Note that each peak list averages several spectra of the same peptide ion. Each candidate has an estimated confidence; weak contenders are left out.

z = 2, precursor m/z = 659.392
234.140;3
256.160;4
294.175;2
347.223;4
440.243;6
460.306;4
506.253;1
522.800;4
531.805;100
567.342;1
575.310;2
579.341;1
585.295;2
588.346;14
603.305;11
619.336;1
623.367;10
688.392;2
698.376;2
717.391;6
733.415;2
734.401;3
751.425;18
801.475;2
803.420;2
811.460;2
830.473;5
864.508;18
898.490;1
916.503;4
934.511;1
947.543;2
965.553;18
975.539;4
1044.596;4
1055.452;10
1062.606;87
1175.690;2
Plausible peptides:
* AAIPTIQYILSK (99%)
Elemental formula: C62H104N14O17 | Matched intensity: 87% | Bond coverage: 9 of 11 | Stretches of unproven order: S11-K12
Fragment matches:
234.140 y2
256.160 b3
347.223 y3
440.243 internal PTIQ
460.306 y4
506.253 internal TIQY
522.800 y9-H2O^2
531.805 y9^2
567.342 b6
579.341 y10-H2O^2
588.346 y10^2
603.305 internal PTIQY
623.367 y5
733.415 y6-H2O
734.401 y6-NH3
751.425 y6
864.508 y7
947.543 y8-H2O
965.553 y8
1044.596 y9-H2O
1062.606 y9
1175.690 y10

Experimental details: Sampled organism(s): Zea mays. Ions fragmented via CID.